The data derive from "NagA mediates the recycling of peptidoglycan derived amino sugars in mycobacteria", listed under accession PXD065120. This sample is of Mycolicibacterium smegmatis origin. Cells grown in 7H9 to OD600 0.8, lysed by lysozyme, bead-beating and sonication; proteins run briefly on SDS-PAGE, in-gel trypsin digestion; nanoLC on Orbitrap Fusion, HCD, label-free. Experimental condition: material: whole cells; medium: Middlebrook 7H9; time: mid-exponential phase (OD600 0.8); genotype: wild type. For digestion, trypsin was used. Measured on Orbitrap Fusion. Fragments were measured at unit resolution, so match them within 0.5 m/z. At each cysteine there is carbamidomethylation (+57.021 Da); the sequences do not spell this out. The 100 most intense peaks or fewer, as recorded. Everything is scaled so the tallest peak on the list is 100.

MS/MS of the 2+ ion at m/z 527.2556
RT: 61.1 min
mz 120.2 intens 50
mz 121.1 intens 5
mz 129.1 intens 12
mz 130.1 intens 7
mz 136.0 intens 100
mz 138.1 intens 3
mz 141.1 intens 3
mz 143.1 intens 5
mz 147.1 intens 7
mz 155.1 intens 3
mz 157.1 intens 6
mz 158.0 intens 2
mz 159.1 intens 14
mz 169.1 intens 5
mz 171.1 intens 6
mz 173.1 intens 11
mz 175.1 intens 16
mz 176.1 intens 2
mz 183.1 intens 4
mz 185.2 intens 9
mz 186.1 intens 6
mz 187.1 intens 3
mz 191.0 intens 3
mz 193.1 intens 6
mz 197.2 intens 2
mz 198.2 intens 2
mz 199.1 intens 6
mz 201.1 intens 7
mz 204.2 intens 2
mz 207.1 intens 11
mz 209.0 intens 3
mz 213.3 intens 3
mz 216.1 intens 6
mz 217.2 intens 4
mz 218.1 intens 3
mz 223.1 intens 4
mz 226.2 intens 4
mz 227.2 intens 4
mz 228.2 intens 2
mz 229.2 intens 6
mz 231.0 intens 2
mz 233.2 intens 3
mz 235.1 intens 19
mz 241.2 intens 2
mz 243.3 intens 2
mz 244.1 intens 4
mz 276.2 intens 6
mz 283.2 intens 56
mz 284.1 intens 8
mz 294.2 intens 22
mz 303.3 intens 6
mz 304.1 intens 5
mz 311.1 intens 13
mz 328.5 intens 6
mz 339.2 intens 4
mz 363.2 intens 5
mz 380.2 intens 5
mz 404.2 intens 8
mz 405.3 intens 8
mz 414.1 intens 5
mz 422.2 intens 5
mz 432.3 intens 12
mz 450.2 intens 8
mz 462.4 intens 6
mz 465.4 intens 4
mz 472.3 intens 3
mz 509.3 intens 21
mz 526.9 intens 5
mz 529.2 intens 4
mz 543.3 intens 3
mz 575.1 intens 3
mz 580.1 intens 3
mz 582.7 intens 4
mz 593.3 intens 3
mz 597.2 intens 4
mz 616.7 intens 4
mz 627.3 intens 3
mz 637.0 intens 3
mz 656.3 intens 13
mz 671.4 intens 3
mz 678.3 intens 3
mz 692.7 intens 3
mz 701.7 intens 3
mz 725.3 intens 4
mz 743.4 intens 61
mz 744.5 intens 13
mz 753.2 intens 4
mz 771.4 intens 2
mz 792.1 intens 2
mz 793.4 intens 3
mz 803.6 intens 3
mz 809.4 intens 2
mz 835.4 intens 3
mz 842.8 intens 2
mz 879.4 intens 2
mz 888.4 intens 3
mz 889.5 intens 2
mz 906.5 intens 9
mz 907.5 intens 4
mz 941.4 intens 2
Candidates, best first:
1. FYSFSQFK | confident, 99%
PTMs: none | Molecular formula: C53H68N10O13 | Calculated monoisotopic mass: 1052.4967 Da | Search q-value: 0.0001 | Source protein: Glutamine-dependent NAD(+) synthetase (nadE, I7GDU2) | Position in protein: 629-636 | Species: Mycolicibacterium smegmatis | Neutral mass: 1052.497 Da | Residues whose order the peaks leave open: none
Labelled peaks: [(129.1, "y1-H2O"), (136.0, "imm. Y"), (147.1, "y1"), (276.2, "y2-H2O"), (283.2, "a2"), (294.2, "y2"), (311.1, "b2"), (380.2, "b3-H2O"), (404.2, "y3-H2O"), (422.2, "y3"), (509.3, "y4"), (656.3, "y5"), (725.3, "y6-H2O"), (743.4, "y6"), (744.5, "y6 iso1"), (888.4, "y7-H2O"), (906.5, "y7")]